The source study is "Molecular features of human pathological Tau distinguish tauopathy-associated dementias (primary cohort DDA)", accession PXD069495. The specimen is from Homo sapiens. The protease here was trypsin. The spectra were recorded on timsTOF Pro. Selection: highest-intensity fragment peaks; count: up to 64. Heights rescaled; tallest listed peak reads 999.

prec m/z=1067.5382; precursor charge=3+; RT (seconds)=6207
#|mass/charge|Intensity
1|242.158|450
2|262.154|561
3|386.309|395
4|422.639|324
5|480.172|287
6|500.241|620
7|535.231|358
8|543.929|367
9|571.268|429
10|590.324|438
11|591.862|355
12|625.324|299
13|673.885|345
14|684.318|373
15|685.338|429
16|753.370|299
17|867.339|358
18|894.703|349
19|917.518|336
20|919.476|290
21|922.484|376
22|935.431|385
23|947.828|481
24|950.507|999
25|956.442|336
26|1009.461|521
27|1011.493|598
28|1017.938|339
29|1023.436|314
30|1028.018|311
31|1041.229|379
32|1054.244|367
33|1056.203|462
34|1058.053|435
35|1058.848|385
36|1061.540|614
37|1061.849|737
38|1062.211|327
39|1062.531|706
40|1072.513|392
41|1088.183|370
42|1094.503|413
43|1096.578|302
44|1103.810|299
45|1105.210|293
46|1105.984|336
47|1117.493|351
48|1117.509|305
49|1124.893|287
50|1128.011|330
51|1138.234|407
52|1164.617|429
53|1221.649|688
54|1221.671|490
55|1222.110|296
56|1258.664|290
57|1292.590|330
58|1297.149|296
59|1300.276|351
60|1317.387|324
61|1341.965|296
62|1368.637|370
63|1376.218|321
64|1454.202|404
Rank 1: TGTFC(pam)SLDIC(pam)LAQLEELGTLNVFQTVSR
Confidence in the match: 60%
Next best: something unlisted (40%)
Measured neutral mass: 3199.593 Da
Fragment annotation: y2 at 262.154, y5 at 590.324, y8 at 950.507, y10 at 1164.617, y11 at 1221.649, y19(2+) at 1096.578, b9 at 1009.461, y22-17(2+) at 1258.664, prec-18(3+) at 1061.540, prec-17(3+) at 1061.849